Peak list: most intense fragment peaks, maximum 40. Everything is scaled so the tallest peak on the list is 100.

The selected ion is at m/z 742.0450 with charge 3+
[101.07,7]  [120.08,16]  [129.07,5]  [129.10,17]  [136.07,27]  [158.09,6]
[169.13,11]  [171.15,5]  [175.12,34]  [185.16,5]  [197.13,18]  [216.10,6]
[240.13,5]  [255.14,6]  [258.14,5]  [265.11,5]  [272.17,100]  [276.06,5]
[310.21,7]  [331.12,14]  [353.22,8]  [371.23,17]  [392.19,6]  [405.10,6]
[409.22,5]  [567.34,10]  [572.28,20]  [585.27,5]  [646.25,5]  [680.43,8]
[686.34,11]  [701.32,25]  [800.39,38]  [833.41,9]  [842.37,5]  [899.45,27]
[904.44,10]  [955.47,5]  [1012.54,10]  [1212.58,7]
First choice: KEIPVIC(cam)DEQLVVEYYAR
Estimated probability: 99%
Calculated mass: 2223.1246 Da
Mass error: -5.1 ppm
Cleavages seen: 12 of 17
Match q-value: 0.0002
Source protein: Small ribosomal subunit protein uS4 (rpsD, Q9KXP5)
Location: 187-204
Observed mass: 2223.113 Da
Fragment matches:
imm. Q 101.07
imm. Y 136.07
y1-NH3 158.09
internal PV-CO 169.13
y1 175.12
internal PV 197.13
b2-H2O 240.13
b2 258.14
internal C(cam)D 276.06
internal IPV 310.21
b3-H2O 353.22
b3 371.23
y3-NH3 392.19
internal C(cam)DE 405.10
y3 409.22
b5 567.34
y4 572.28
b6 680.43
y5 701.32
y6 800.39
y7 899.45
b8 955.47
y8 1012.54
b10 1212.58

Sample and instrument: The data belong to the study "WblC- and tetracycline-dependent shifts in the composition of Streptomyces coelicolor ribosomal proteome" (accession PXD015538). The biological material was derived from Streptomyces coelicolor A3(2). Sample details: strain: A3(2); material: 70S ribosome fraction; genotype: wild type; treatment: untreated. The enzyme used for digestion was trypsin. The peptide ions were fragmented by HCD; the mass spectrometer was Q Exactive.